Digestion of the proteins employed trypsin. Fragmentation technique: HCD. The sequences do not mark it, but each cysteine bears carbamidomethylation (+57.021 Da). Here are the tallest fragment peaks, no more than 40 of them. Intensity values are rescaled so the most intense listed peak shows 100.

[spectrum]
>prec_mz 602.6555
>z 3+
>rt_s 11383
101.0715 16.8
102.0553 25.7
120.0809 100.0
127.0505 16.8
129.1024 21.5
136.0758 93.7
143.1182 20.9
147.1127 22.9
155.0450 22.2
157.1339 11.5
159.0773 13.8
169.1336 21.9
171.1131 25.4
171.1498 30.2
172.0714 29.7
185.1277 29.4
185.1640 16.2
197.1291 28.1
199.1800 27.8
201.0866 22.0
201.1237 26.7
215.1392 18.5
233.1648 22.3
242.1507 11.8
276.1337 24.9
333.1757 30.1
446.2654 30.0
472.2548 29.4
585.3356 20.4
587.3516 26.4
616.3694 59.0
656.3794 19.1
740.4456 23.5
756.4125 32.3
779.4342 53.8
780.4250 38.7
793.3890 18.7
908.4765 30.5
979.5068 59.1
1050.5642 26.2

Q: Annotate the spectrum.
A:
| m/z | ion |
|---|---|
| 101.0715 | Imm-Q |
| 102.0553 | Imm-E |
| 120.0809 | Imm-F |
| 129.1024 | y1-H2O |
| 136.0758 | Imm-Y |
| 143.1182 | int GL-CO |
| 147.1127 | y1 |
| 155.0450 | b2-NH3 |
| 157.1339 | int LA-CO |
| 169.1336 | int PV-CO |
| 171.1131 | int GL |
| 172.0714 | b2 |
| 185.1277 | int LA |
| 197.1291 | int PV |
| 201.0866 | int AE |
| 242.1507 | int QL |
| 276.1337 | int FQ |
| 333.1757 | y3 |
| 446.2654 | y4 |
| 472.2548 | int PVFQ |
| 616.3694 | y6 |
| 656.3794 | int PVFQLA |
| 756.4125 | b7 |
| 779.4342 | y7 |
| 908.4765 | y8 |
| 979.5068 | y9 |
| 1050.5642 | y10 |

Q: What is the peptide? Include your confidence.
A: GNPVFQLAAEYGLLGEK [0.99]